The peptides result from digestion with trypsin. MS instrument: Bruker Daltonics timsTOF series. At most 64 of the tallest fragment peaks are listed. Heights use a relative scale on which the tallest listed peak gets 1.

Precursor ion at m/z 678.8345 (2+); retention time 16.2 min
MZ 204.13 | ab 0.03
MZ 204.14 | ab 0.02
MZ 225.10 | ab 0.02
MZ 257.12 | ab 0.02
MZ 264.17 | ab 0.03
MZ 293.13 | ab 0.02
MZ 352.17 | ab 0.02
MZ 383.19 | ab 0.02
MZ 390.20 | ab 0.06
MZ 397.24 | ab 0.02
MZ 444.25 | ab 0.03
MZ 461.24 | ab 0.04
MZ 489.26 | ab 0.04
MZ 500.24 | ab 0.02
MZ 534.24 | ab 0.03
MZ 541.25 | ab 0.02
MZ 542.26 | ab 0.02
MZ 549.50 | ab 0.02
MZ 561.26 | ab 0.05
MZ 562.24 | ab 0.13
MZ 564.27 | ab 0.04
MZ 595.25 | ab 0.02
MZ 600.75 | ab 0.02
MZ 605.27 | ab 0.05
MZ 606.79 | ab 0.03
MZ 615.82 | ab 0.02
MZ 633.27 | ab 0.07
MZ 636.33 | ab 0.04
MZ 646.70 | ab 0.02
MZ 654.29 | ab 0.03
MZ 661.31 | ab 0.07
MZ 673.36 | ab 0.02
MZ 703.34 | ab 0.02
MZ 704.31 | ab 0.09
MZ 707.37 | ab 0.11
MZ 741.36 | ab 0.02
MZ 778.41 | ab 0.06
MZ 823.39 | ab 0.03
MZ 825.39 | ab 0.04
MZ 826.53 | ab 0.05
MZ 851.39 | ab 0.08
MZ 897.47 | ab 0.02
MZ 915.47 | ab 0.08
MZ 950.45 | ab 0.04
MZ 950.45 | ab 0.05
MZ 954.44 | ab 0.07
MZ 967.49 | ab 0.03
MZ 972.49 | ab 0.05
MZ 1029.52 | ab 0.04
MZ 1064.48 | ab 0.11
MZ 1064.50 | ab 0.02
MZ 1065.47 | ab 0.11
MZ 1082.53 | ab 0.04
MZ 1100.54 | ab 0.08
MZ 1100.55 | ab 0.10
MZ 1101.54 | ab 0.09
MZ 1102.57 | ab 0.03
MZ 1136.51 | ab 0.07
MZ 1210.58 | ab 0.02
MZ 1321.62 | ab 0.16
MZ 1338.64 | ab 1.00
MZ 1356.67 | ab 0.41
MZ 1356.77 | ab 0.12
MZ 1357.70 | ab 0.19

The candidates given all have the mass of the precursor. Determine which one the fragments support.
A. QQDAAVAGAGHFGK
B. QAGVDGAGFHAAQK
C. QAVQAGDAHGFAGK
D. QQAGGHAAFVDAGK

QQAGGHAAFVDAGK (D).

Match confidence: firm, 99%
Peak identities:
204.14,y2
257.12,b2
352.17,b8-H2O(2+)
390.20,y4
489.26,y5
542.26,y12-NH3(2+)
561.26,b6-H2O
562.24,b6-NH3
633.27,b7-NH3
636.33,y6
703.34,b8-H2O
704.31,b8-NH3
707.37,y7
778.41,y8
851.39,b9-NH3
897.47,y9-H2O
915.47,y9
950.45,b10-NH3
967.49,b10
972.49,y10
1029.52,y11
1064.48,b11-H2O
1065.47,b11-NH3
1082.53,y12-H2O
1100.55,y12
1136.51,b12-NH3
1210.58,b13
1356.67,precursor